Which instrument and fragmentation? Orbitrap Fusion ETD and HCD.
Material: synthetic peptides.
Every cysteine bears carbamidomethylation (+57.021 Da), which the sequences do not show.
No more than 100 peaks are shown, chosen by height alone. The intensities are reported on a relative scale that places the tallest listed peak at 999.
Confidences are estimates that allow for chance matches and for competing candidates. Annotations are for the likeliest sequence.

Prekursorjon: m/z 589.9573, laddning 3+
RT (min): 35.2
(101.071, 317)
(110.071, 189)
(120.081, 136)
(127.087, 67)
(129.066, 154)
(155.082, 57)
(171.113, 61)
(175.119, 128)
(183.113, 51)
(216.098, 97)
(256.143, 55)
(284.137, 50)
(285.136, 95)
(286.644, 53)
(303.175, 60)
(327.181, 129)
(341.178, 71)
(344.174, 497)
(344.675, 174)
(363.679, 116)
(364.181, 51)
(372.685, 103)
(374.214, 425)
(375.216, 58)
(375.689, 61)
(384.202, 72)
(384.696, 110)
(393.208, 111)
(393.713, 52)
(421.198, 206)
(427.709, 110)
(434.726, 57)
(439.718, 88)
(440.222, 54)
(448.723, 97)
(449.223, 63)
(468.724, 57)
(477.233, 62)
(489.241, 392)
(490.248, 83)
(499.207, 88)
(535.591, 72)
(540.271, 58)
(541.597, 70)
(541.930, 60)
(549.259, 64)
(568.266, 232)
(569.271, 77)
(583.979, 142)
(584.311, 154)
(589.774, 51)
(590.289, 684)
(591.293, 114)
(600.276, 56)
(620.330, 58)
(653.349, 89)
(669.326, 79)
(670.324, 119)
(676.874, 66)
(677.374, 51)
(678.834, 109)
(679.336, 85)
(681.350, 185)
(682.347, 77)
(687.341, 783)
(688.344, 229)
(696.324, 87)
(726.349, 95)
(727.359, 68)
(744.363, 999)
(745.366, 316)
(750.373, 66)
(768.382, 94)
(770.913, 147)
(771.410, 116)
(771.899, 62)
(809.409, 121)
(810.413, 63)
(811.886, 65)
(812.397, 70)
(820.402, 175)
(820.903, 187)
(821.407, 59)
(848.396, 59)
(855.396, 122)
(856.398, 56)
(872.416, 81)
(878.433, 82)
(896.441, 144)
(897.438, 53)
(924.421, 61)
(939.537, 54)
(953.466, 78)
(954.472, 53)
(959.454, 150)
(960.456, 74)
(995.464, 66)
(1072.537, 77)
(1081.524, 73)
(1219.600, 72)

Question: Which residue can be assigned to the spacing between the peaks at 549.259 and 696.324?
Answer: Observed 147.065, residue mass 147.068, matched to phenylalanine (F).

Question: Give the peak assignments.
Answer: y(1) +R = 175.119, y(2) +Q = 303.175, y(3) +A = 374.214, y(4) +D = 489.241, y(6) +PT = 687.341, y(6)++ = 344.174, y(7) +G = 744.363, y(7)++ = 372.685, y(8) +Q = 872.416, y(9) +S = 959.454, y(10) +L = 1072.537, y(11) +F = 1219.600, y(12)++ +H = 678.834, y(14)++ +PW = 820.402, b(2) +GA = 129.066, b(5) +PWH = 549.259, b(6) +F = 696.324, b(7) +L = 809.409, b(8) +S = 896.441, b(8)++ = 448.723, b(10) +QG = 1081.524, y(5)-H2O++ = 286.644, y(6)-H2O = 669.326, y(7)-H2O = 726.349, y(7)-H2O++ = 363.679, y(8)-NH3 = 855.396, y(8)-H2O++ = 427.709, y(14)-NH3++ = 811.886, b(8)-H2O = 878.433, b(8)-H2O++ = 439.718, a(2) = 101.071, internal GP-CO = 127.087, internal GP = 155.082, internal SQ = 216.098, internal PW-CO = 256.143, internal PW = 284.137, internal HF = 285.136, internal PWH = 421.198, internal PWHF = 568.266, internal PWHFL = 681.350, internal PWHFLS = 768.382, imm(H) = 110.071, imm(F) = 120.081, y(6)++ isotope = 344.675, y(7)-H2O++ isotope = 364.181, y(3) isotope = 375.216, b(8)-H2O++ isotope = 440.222, b(8)++ isotope = 449.223, y(4) isotope = 490.248, internal PWHF isotope = 569.271, y(12)++ isotope = 679.336, internal PWHFL isotope = 682.347, y(6) isotope = 688.344, y(7)-H2O isotope = 727.359, y(7) isotope = 745.366, b(7) isotope = 810.413, y(14)-NH3++ isotope = 812.397, y(14)++ isotope = 820.903, y(14)++ 2nd isotope = 821.407, y(8)-NH3 isotope = 856.398, b(8) isotope = 897.438, y(9) isotope = 960.456

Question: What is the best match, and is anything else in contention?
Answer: GAPWHFLSQGPTDAQR - 99%

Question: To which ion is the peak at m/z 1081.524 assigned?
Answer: m/z: 1081.524 | Ion: b(10) | Description: the first 10 residues (GAPWHFLSQG), charge 1+

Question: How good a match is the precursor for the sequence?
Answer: With a calculated m/z of 589.9569, the error comes to +0.7 ppm.

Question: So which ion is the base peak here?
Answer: m/z 744.363 is identified as y(7), representing the last 7 residues (GPTDAQR), charge 1+.